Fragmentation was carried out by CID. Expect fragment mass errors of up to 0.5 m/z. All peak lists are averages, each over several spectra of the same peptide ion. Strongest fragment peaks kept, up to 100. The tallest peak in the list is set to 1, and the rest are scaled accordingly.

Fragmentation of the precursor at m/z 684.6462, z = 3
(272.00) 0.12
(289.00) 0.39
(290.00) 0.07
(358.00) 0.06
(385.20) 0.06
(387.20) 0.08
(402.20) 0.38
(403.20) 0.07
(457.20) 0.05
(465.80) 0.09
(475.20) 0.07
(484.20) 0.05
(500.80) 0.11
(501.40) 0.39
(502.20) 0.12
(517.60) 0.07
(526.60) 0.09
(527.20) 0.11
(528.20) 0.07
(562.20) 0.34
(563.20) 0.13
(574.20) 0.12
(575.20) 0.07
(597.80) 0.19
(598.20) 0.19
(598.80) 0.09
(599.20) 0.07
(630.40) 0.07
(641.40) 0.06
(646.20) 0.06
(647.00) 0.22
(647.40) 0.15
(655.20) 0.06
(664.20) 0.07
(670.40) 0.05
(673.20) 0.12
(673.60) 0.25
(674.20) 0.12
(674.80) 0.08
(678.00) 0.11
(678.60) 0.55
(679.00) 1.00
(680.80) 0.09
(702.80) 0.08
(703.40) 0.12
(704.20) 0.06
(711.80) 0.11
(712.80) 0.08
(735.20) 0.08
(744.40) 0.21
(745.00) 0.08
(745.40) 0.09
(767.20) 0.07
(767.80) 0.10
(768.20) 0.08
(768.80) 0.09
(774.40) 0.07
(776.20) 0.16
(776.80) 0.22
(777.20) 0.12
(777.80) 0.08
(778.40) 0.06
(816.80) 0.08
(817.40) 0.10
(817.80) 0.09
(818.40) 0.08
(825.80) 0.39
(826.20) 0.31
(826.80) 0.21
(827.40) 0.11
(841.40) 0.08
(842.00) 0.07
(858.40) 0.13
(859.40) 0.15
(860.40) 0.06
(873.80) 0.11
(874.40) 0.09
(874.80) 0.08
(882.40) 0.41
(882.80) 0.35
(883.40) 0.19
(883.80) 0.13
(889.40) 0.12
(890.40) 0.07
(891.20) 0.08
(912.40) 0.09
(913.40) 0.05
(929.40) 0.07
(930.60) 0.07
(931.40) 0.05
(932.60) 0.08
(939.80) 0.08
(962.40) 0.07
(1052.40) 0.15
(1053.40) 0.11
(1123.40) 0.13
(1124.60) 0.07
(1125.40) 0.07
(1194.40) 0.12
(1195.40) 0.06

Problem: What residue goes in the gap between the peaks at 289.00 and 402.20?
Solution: The match is leucine or isoleucine (L/I): gap 113.20, residue mass 113.08.

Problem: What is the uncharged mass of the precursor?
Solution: First m/z − 1.00728, then × 3: 2050.917 Da.

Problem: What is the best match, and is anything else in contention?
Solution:
1. C[Carbamidomethyl]WGAVEADYAANGGEVLNR	99%

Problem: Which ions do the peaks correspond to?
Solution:
y2: 289.00
y3-NH3: 385.20
y3: 402.20
y3+i: 403.20
b4: 475.20
y10^2: 500.80
y4: 501.40
y4+i: 502.20
b9^2: 527.20
b10^2: 562.20
b5: 574.20
b11^2: 597.80
y5: 630.40
prec-H2O^3: 679.00
b14-H2O^2: 702.80
b14^2: 711.80
y7: 744.40
b7: 774.40
b15^2: 776.80
b16^2: 825.80
y8-NH3: 841.40
y8: 858.40
b17^2: 882.40
b8: 889.40
b8+i: 890.40
y9-NH3: 912.40
y9-NH3+i: 913.40
y9: 929.40
b9: 1052.40
b9+i: 1053.40
b10: 1123.40
b10+i: 1124.60
b11: 1194.40
b11+i: 1195.40

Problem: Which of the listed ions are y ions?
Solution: y2, y3, y4, y5, y7, y8, y9 and y10.